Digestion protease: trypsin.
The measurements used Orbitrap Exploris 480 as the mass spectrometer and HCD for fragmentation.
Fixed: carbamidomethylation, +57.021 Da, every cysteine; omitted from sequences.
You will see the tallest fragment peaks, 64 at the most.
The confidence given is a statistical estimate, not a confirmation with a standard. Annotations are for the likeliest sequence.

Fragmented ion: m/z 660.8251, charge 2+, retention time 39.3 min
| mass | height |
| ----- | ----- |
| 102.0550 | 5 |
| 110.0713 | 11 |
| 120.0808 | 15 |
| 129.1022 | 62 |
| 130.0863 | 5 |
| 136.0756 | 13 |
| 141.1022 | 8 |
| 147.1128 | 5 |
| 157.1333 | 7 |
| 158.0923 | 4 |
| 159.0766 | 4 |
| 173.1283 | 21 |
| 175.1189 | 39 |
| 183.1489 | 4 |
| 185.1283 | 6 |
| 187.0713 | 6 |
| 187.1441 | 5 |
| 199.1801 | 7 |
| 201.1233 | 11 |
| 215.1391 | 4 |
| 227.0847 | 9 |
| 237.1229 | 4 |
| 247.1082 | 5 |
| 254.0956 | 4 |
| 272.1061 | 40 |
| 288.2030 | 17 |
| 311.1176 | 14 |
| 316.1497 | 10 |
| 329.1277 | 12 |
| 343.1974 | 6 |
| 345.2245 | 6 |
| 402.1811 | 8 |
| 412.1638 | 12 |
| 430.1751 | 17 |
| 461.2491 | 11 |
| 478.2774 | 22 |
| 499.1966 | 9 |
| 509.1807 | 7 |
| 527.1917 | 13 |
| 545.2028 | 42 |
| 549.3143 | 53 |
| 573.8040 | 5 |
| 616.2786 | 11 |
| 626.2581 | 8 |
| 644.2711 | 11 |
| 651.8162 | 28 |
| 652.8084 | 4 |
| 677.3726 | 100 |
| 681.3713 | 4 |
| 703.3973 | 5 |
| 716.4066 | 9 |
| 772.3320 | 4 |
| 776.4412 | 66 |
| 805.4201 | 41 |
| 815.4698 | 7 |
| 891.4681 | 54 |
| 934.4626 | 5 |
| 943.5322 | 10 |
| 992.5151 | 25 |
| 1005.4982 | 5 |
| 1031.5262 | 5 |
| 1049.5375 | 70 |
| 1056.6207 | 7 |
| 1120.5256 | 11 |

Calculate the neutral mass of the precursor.
First m/z − 1.00728, then × 2: 1319.636 Da.

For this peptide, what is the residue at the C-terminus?
Arginine (R)

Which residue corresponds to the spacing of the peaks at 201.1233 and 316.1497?
The peaks are 115.0264 apart, matching aspartate (D) with residue mass 115.0269.

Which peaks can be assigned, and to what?
175.12 y1+
288.20 y2+
345.22 y3+
805.42 y7+
934.46 y8+
1005.50 y9+
1120.53 y10+
201.12 b2+
316.15 b3+
158.09 y1-NH3+
173.13 a2+
651.82 precursor-H2O++
102.06 imm(E)
120.08 imm(F)

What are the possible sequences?
SLDAEPTFDGLR
Confidence in the match: 0.99

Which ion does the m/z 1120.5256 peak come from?
m/z 1120.5256 represents y10+, namely the last 10 residues (DAEPTFDGLR), charge 1+.

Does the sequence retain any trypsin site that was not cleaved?
Missed cleavages: none.

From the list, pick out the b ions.
b2 and b3.